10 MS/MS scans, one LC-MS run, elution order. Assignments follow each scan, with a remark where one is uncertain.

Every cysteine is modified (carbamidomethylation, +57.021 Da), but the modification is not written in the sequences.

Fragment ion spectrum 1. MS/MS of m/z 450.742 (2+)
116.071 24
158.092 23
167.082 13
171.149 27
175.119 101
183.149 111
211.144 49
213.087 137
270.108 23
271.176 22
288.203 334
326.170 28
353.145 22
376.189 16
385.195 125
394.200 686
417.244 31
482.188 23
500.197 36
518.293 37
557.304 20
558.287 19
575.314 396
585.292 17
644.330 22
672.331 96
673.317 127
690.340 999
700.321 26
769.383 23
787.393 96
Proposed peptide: LPN[+0.9840]GTELR [0.99]
Protein match: DNA-3-methyladenine glycosylase (MPG, P29372)
Peak identities:
ion	m/z
y1-NH3	158.092
y1	175.119
a2	183.149
b2	211.144
internal PN[+0.9840]	213.087
internal PN[+0.9840]G	270.108
y2-NH3	271.176
y2	288.203
b3	326.170
y7-H2O 2+	385.195
y7 2+	394.200
y3	417.244
internal PN[+0.9840]GTE	500.197
y4	518.293
y5-H2O	557.304
y5-NH3	558.287
y5	575.314
y6-H2O	672.331
y6-NH3	673.317
y6	690.340
y7-H2O	769.383
y7	787.393

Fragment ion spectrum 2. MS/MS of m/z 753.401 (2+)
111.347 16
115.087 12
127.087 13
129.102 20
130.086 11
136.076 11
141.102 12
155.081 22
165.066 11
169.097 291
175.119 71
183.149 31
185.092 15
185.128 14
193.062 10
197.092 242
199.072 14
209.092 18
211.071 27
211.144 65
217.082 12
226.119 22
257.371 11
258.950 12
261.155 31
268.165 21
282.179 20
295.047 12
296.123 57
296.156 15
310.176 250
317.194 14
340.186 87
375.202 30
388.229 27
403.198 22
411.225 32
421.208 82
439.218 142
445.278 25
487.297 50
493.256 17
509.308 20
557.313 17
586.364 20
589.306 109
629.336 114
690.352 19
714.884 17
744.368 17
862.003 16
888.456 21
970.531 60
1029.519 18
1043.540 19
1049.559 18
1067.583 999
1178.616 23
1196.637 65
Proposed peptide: [+42.0106]-GPLEPSEPAVVAAAR [0.99]
Protein match: DNA-3-methyladenine glycosylase (MPG, P29372)
Peak identities:
ion	m/z
a2	169.097
y1	175.119
internal PL-CO	183.149
internal PS	185.092
b2	197.092
internal SE-H2O	199.072
internal PL	211.144
internal SE	217.082
internal PAV	268.165
a3	282.179
b3	310.176
y3	317.194
internal PLE	340.186
y4	388.229
a4	411.225
b4-H2O	421.208
b4	439.218
y5	487.297
internal PAVVAA	509.308
y6	586.364
y10	970.531
y11	1067.583
y12-H2O	1178.616

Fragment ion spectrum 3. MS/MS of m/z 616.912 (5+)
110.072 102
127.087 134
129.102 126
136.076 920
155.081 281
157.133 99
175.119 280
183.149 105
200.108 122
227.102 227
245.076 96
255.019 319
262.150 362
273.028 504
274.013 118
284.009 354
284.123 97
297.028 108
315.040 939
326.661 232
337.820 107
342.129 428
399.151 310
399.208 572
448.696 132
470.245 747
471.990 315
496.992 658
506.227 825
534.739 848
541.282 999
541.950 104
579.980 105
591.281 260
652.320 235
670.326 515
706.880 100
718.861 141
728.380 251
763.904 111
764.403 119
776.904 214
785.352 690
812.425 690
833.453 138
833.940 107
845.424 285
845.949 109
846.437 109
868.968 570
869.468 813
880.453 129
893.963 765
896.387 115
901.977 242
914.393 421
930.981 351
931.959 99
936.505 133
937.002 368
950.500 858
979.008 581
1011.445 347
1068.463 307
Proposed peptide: LPNGTELRGRIVETEAYLGPEDEAAHSR [0.90]
Protein match: DNA-3-methyladenine glycosylase (MPG, P29372)
Peak identities:
ion	m/z
imm(H)	110.072
internal GP-CO	127.087
imm(Y)	136.076
internal GP	155.081
y1	175.119
a2	183.149
y3 2+	200.108
internal PE	227.102
internal ED	245.076
y2	262.150
internal GPE	284.123
y6-H2O 2+	326.661
y9 3+	337.820
internal PED	342.129
internal GPED	399.151
y3	399.208
y8-H2O 2+	448.696
y4	470.245
y9 2+	506.227
y10 2+	534.739
y5	541.282
y11 2+	591.281
y6-H2O	652.320
y6	670.326
y7	785.352
b15 2+	833.453
b16 2+	868.968
b16 2+ isotope	869.468
y8-H2O	896.387
y8	914.393
b17 2+	950.500
y9	1011.445
y10	1068.463

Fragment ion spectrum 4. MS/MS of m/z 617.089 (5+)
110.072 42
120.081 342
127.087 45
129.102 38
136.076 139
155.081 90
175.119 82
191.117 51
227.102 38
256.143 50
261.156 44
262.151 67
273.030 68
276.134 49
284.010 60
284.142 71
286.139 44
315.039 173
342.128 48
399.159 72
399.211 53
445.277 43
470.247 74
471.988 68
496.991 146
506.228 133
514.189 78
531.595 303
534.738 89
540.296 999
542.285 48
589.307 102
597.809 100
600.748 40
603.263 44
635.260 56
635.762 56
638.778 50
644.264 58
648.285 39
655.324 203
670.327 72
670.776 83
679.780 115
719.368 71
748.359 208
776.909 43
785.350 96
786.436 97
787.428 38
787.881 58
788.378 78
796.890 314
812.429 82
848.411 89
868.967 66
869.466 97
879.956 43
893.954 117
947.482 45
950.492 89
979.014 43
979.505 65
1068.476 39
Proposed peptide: QAAFQM[+15.9949]QMHESALPWDDHRPQVTWR [0.50]; or QAAFQMQM[+15.9949]HESALPWDDHRPQVTWR [0.40]
Protein match: Elongator complex protein 1 (ELP1, O95163)
Peak identities (first sequence):
ion	m/z
imm(H)	110.072
imm(F)	120.081
y1	175.119
internal PW-CO	256.143
internal FQ	276.134
internal PW	284.142
y12 3+	531.595
y8 2+	540.296
y9 2+	597.809
b10-H2O 2+	600.748
b11-H2O 2+	644.264
y10 2+	655.324
b12-H2O 2+	679.780
y11 2+	748.359
b14-NH3 2+	785.350
y12-H2O 2+	787.881
y12-NH3 2+	788.378
y12 2+	796.890
Likely interfering peptide: LPNGTELRGRIVETEAYLGPEDEAAHSR (5+, m/z 616.91): y2 262.151, y3 399.211, y4 470.247, y6 670.327, y10 1068.476

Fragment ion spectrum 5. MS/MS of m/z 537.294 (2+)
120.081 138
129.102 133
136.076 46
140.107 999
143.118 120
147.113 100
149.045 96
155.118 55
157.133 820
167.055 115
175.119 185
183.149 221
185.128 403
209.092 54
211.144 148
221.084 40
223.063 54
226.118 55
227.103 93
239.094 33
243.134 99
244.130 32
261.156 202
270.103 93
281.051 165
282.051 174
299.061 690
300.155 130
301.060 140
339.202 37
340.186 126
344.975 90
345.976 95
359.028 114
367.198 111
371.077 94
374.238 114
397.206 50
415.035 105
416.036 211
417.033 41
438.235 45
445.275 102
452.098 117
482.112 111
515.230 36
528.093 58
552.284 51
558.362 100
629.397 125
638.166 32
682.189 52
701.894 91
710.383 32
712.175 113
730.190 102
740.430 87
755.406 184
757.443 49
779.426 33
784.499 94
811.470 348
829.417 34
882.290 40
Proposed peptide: [+43.0058]-LCQALAINK [0.90]
Protein match: DNA-3-methyladenine glycosylase (MPG, P29372)
Peak identities:
ion	m/z
a1	129.102
y1	147.113
y2-NH3	244.130
y2	261.156
y3	374.238
y4	445.275
y5	558.362
y6	629.397
y7-NH3	740.430

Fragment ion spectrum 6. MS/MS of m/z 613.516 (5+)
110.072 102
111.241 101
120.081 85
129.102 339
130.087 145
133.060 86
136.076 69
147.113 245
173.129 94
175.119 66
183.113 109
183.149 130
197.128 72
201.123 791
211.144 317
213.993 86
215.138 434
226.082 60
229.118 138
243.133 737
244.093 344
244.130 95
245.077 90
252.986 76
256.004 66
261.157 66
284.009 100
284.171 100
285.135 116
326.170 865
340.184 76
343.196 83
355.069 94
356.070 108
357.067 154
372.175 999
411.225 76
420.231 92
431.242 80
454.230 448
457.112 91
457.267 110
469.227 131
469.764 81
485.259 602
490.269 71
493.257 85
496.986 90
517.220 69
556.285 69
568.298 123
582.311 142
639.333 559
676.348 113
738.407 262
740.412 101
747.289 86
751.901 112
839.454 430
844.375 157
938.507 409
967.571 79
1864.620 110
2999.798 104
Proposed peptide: IEEIPLDQVDIDKENEMLVTVAHFHK at M+1 [0.90]
Protein match: Ubiquitin carboxyl-terminal hydrolase 7 (USP7, Q93009)
Peak identities:
ion	m/z
imm(H)	110.072
imm(F)	120.081
y1-H2O	129.102
y1-NH3	130.087
y1	147.113
internal VT-CO	173.129
internal VT-H2O	183.113
internal IP-CO	183.149
internal VT	201.123
internal IP	211.144
a2	215.138
internal LD	229.118
b2	243.133
internal DQ	244.093
internal DK	244.130
y2	284.171
internal HF	285.135
internal PLD	326.170
internal EIP	340.184
b3	372.175
y7-H2O 2+	411.225
y7 2+	420.231
y3	431.242
internal PLDQ	454.230
a4	457.267
internal EEIP	469.227
y8 2+	469.764
b4	485.259
y4	568.298
b5	582.311
y5	639.333
y6	738.407
y7	839.454
y8	938.507

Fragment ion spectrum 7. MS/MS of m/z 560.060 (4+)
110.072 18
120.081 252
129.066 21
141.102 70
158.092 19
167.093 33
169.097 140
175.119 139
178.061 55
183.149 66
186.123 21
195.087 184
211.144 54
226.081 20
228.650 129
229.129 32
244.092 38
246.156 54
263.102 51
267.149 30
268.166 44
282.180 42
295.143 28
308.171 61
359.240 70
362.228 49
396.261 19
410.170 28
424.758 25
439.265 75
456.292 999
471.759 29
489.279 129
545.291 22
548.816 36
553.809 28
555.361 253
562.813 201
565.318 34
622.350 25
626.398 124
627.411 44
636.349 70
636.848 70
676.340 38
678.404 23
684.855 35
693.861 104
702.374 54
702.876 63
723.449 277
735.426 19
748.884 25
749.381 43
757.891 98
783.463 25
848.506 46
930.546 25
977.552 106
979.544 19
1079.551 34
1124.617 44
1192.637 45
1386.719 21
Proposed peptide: GHLTRLGLEFFDQPAVPLAR [0.99]
Protein match: DNA-3-methyladenine glycosylase (MPG, P29372)
Peak identities:
ion	m/z
imm(H)	110.072
imm(F)	120.081
internal PA-CO	141.102
y1-NH3	158.092
a2	167.093
internal PA	169.097
y1	175.119
internal PL-CO	183.149
b2	195.087
internal PL	211.144
y4 2+	228.650
y2-NH3	229.129
internal DQ	244.092
y2	246.156
internal FD	263.102
internal FF-CO	267.149
internal PAV	268.166
internal PLA	282.180
internal FF	295.143
b3	308.171
y3	359.240
y7 2+	362.228
internal FFD	410.170
b8 2+	424.758
y4-NH3	439.265
y4	456.292
b9 2+	489.279
b10-H2O 2+	553.809
y5	555.361
b10 2+	562.813
b5	565.318
y6	626.398
b11 2+	636.349
b11 2+ isotope	636.848
b6	678.404
b12-H2O 2+	684.855
b12 2+	693.861
y7	723.449
b7	735.426
b13-H2O 2+	748.884
b13-NH3 2+	749.381
b13 2+	757.891
b8	848.506
b9	977.552
b10	1124.617
b12	1386.719

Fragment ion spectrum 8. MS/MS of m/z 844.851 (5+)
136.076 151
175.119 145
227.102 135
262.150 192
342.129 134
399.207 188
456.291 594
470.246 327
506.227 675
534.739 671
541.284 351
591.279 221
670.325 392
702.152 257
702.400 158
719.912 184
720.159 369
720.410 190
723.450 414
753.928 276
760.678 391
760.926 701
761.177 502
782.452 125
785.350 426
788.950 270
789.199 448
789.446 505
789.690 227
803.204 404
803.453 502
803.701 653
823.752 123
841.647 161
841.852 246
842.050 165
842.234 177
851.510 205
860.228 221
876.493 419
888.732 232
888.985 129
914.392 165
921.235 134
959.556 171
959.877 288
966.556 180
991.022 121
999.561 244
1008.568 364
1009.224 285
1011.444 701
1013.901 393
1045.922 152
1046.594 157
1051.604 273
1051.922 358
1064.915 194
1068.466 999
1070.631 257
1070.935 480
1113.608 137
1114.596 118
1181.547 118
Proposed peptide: AFLGQVLVRRLPNGTELRGRIVETEAYLGPEDEAAHSR [0.90]
Protein match: DNA-3-methyladenine glycosylase (MPG, P29372)
Peak identities:
ion	m/z
imm(Y)	136.076
y1	175.119
y2	262.150
internal PED	342.129
y3	399.207
y4	470.246
y9 2+	506.227
y10 2+	534.739
y5	541.284
y11 2+	591.279
y6	670.325
y7	785.350
b15-NH3 2+	803.453
y22 3+	823.752
b16 2+	876.493
y8	914.392
y9	1011.444
b27 3+	1013.901
b28 3+	1051.604
y10	1068.466
y11	1181.547

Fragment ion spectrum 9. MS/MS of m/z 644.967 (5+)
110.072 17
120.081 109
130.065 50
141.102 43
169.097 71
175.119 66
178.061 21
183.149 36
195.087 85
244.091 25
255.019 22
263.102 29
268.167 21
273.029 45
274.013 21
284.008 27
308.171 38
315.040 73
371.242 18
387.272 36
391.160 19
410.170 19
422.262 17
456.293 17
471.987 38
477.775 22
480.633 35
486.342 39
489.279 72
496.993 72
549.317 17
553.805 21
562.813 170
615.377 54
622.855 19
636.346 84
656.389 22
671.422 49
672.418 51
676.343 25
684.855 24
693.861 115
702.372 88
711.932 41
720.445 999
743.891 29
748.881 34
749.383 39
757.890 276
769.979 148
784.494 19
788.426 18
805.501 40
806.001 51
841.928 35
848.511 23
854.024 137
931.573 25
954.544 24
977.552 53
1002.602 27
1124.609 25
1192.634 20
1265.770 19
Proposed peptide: GHLTRLGLEFFDQPAVPLARAFLGQVLVR [0.99]
Protein match: DNA-3-methyladenine glycosylase (MPG, P29372)
Peak identities:
ion	m/z
imm(H)	110.072
imm(F)	120.081
internal PA-CO	141.102
internal PA	169.097
y1	175.119
b2	195.087
internal DQ	244.091
internal FD	263.102
internal PAV	268.167
b3	308.171
internal LTR	371.242
y3	387.272
internal FDQ	391.160
internal FFD	410.170
y13 3+	480.633
y4	486.342
b9 2+	489.279
b10-H2O 2+	553.805
b10 2+	562.813
y11 2+	615.377
b11 2+	636.346
internal PLARAF	656.389
y6	671.422
b12-H2O 2+	684.855
b12 2+	693.861
y13-NH3 2+	711.932
y13 2+	720.445
b13-H2O 2+	748.881
b13-NH3 2+	749.383
b13 2+	757.890
y14 2+	769.979
y15 2+	805.501
y15 2+ isotope	806.001
b15 2+	841.928
b8	848.511
y16 2+	854.024
y8	931.573
b9	977.552
y9	1002.602
b10	1124.609

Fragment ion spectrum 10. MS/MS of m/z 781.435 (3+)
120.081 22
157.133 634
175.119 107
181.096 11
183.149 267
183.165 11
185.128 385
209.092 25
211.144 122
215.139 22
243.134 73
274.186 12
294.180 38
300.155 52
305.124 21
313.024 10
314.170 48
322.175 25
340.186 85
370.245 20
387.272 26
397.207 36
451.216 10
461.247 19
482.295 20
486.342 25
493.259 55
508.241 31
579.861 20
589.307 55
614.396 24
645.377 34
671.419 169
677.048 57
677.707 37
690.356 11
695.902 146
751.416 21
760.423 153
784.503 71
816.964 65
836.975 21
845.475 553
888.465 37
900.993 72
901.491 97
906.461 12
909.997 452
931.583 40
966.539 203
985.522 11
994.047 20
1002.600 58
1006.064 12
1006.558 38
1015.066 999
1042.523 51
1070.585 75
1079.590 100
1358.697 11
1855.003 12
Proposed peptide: ALEPLEGLETMRQ[+0.9840]LRSTLRK [0.98]
Protein match: DNA-3-methyladenine glycosylase (MPG, P29372)
Peak identities:
ion	m/z
a2	157.133
internal PL-CO	183.149
b2	185.128
internal PL	211.144
internal TL	215.139
internal LE	243.134
y5-NH3 2+	294.180
internal LEG	300.155
b3	314.170
internal LEP-H2O	322.175
internal LEP	340.186
internal PLEG	397.207
y9 2+	579.861
y10 2+	645.377
y17 3+	677.048
y11 2+	695.902
y12-H2O 2+	751.416
y12 2+	760.423
y13 2+	816.964
y14 2+	845.475
y15-H2O 2+	900.993
y15-NH3 2+	901.491
y15 2+	909.997
y16 2+	966.539
y8	1002.600
y17-H2O 2+	1006.064
y17-NH3 2+	1006.558
y17 2+	1015.066
y18-H2O 2+	1070.585
y18 2+	1079.590

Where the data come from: Species sampled: Homo sapiens. Proteins were subjected to digestion with trypsin. Fragmentation mode: HCD.